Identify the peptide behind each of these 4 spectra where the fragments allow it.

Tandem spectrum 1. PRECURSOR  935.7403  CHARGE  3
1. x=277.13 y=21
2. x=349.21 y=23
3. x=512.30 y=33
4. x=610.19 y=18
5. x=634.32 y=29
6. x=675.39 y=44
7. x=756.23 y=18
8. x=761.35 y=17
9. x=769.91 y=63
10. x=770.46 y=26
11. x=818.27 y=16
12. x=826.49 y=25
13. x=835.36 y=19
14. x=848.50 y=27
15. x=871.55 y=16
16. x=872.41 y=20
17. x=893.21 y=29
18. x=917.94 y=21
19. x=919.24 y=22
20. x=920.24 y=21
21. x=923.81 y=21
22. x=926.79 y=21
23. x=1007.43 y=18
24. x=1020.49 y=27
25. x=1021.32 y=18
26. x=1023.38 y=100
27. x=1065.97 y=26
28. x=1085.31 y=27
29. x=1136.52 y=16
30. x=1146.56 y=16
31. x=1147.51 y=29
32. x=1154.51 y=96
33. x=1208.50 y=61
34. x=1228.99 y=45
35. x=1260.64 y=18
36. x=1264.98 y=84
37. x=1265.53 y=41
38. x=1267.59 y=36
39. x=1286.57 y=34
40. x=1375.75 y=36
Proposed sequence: IYIDMNNRPEEYLM[+15.9949]SNMYYDSK
Assignment confidence: favoured
Other possibilities: IYIDMNNRPEEYLMSNM[+15.9949]YYDSK, outside chance
These differ only in where the modification sits.
Marked peaks (first sequence):
1. x=277.13 y=21 b2
2. x=349.21 y=23 y3
3. x=512.30 y=33 y4
4. x=610.19 y=18 none
5. x=634.32 y=29 y10(2+)
6. x=675.39 y=44 y5
7. x=756.23 y=18 none
8. x=761.35 y=17 none
9. x=769.91 y=63 b12(2+)
10. x=770.46 y=26 none
11. x=818.27 y=16 none
12. x=826.49 y=25 b13(2+)
13. x=835.36 y=19 none
14. x=848.50 y=27 none
15. x=871.55 y=16 none
16. x=872.41 y=20 none
17. x=893.21 y=29 none
18. x=917.94 y=21 none
19. x=919.24 y=22 none
20. x=920.24 y=21 none
21. x=923.81 y=21 none
22. x=926.79 y=21 none
23. x=1007.43 y=18 y8
24. x=1020.49 y=27 b8
25. x=1021.32 y=18 b8 M+1
26. x=1023.38 y=100 none
27. x=1065.97 y=26 b17(2+)
28. x=1085.31 y=27 none
29. x=1136.52 y=16 y9-H2O
30. x=1146.56 y=16 none
31. x=1147.51 y=29 b18(2+)
32. x=1154.51 y=96 y9
33. x=1208.50 y=61 y19(2+)
34. x=1228.99 y=45 b19(2+)
35. x=1260.64 y=18 none
36. x=1264.98 y=84 y20(2+)
37. x=1265.53 y=41 none
38. x=1267.59 y=36 y10
39. x=1286.57 y=34 b20(2+)
40. x=1375.75 y=36 b11

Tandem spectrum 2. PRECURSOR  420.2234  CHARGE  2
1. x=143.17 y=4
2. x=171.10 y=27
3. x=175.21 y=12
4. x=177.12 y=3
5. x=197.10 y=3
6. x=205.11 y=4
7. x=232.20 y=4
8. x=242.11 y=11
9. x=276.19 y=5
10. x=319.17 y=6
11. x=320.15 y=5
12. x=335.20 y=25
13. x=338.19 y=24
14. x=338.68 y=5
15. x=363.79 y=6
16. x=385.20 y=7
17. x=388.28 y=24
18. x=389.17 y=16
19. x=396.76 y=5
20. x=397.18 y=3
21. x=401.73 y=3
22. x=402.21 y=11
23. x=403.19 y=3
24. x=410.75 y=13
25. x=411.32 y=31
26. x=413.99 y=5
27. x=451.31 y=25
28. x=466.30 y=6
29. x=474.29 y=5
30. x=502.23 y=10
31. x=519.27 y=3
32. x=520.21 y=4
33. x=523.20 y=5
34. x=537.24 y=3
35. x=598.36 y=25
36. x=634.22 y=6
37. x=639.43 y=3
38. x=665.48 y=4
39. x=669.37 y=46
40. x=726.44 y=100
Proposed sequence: IGAM[+15.9949]LYR
Assignment confidence: secure
Other possibilities: none found
Marked peaks:
1. x=143.17 y=4 a2
2. x=171.10 y=27 b2
3. x=175.21 y=12 y1
4. x=177.12 y=3 none
5. x=197.10 y=3 none
6. x=205.11 y=4 none
7. x=232.20 y=4 none
8. x=242.11 y=11 b3
9. x=276.19 y=5 none
10. x=319.17 y=6 none
11. x=320.15 y=5 none
12. x=335.20 y=25 y5(2+)
13. x=338.19 y=24 y2
14. x=338.68 y=5 none
15. x=363.79 y=6 y6(2+)
16. x=385.20 y=7 none
17. x=388.28 y=24 none
18. x=389.17 y=16 none
19. x=396.76 y=5 none
20. x=397.18 y=3 none
21. x=401.73 y=3 none
22. x=402.21 y=11 none
23. x=403.19 y=3 none
24. x=410.75 y=13 none
25. x=411.32 y=31 precursor-H2O(2+)
26. x=413.99 y=5 none
27. x=451.31 y=25 y3
28. x=466.30 y=6 none
29. x=474.29 y=5 a5
30. x=502.23 y=10 b5
31. x=519.27 y=3 none
32. x=520.21 y=4 none
33. x=523.20 y=5 none
34. x=537.24 y=3 none
35. x=598.36 y=25 y4
36. x=634.22 y=6 none
37. x=639.43 y=3 none
38. x=665.48 y=4 b6
39. x=669.37 y=46 y5
40. x=726.44 y=100 y6

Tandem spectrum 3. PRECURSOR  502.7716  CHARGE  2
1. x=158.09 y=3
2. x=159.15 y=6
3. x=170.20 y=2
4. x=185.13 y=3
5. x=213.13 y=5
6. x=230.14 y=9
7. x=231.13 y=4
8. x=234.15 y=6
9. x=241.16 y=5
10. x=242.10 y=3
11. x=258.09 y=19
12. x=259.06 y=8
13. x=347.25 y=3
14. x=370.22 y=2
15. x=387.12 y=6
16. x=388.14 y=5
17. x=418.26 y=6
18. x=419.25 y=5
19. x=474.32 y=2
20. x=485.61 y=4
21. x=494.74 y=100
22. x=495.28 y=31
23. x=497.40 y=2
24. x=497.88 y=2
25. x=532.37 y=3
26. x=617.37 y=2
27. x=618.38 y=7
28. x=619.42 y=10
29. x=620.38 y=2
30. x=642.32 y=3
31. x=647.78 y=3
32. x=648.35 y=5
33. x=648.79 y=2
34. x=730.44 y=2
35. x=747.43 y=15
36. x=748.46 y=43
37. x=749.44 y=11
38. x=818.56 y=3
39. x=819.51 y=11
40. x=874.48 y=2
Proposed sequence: WAESIALSK
Assignment confidence: secure
Other possibilities: none found
Marked peaks:
1. x=158.09 y=3 none
2. x=159.15 y=6 none
3. x=170.20 y=2 none
4. x=185.13 y=3 none
5. x=213.13 y=5 none
6. x=230.14 y=9 a2
7. x=231.13 y=4 none
8. x=234.15 y=6 y2
9. x=241.16 y=5 none
10. x=242.10 y=3 none
11. x=258.09 y=19 b2
12. x=259.06 y=8 none
13. x=347.25 y=3 y3
14. x=370.22 y=2 none
15. x=387.12 y=6 b3
16. x=388.14 y=5 none
17. x=418.26 y=6 y4
18. x=419.25 y=5 none
19. x=474.32 y=2 b4
20. x=485.61 y=4 none
21. x=494.74 y=100 precursor-NH3(2+)
22. x=495.28 y=31 none
23. x=497.40 y=2 none
24. x=497.88 y=2 none
25. x=532.37 y=3 none
26. x=617.37 y=2 none
27. x=618.38 y=7 y6
28. x=619.42 y=10 none
29. x=620.38 y=2 none
30. x=642.32 y=3 none
31. x=647.78 y=3 none
32. x=648.35 y=5 none
33. x=648.79 y=2 none
34. x=730.44 y=2 y7-NH3
35. x=747.43 y=15 y7
36. x=748.46 y=43 none
37. x=749.44 y=11 none
38. x=818.56 y=3 y8
39. x=819.51 y=11 none
40. x=874.48 y=2 none

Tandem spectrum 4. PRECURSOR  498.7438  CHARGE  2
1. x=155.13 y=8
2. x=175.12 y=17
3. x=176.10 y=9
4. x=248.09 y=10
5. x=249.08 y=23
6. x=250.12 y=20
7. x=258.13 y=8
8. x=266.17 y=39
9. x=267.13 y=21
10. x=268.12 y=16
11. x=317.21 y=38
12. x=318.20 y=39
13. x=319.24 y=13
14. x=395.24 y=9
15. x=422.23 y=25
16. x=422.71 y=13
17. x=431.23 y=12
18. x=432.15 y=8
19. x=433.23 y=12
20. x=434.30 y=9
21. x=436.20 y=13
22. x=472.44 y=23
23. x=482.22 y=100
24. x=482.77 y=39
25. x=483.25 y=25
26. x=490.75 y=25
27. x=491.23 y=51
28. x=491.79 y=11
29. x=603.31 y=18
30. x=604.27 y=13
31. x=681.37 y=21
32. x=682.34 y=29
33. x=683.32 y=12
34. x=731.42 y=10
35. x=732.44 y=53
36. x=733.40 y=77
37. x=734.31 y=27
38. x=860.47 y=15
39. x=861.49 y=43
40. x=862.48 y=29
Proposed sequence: HQEAVDAAR
Assignment confidence: secure
Other possibilities: none found
Marked peaks:
1. x=155.13 y=8 none
2. x=175.12 y=17 y1
3. x=176.10 y=9 none
4. x=248.09 y=10 b2-H2O
5. x=249.08 y=23 b2-NH3
6. x=250.12 y=20 none
7. x=258.13 y=8 none
8. x=266.17 y=39 b2
9. x=267.13 y=21 none
10. x=268.12 y=16 none
11. x=317.21 y=38 y3
12. x=318.20 y=39 none
13. x=319.24 y=13 none
14. x=395.24 y=9 b3
15. x=422.23 y=25 none
16. x=422.71 y=13 none
17. x=431.23 y=12 none
18. x=432.15 y=8 none
19. x=433.23 y=12 none
20. x=434.30 y=9 none
21. x=436.20 y=13 none
22. x=472.44 y=23 none
23. x=482.22 y=100 none
24. x=482.77 y=39 none
25. x=483.25 y=25 none
26. x=490.75 y=25 none
27. x=491.23 y=51 none
28. x=491.79 y=11 none
29. x=603.31 y=18 none
30. x=604.27 y=13 none
31. x=681.37 y=21 none
32. x=682.34 y=29 none
33. x=683.32 y=12 none
34. x=731.42 y=10 y7
35. x=732.44 y=53 none
36. x=733.40 y=77 b7-H2O
37. x=734.31 y=27 none
38. x=860.47 y=15 none
39. x=861.49 y=43 none
40. x=862.48 y=29 none

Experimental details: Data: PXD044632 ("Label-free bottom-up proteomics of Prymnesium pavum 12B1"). Taxon: Prymnesium parvum. Sample conditions: strain: 12B1; material: lyophilized cell pellet; extract: tryptic peptides (urea/SDS lysate). Digestion was done with trypsin. Mass spectrometer: Orbitrap Fusion. Fragmentation method: CID. The fragment scans are low resolution (about ±0.5 m/z).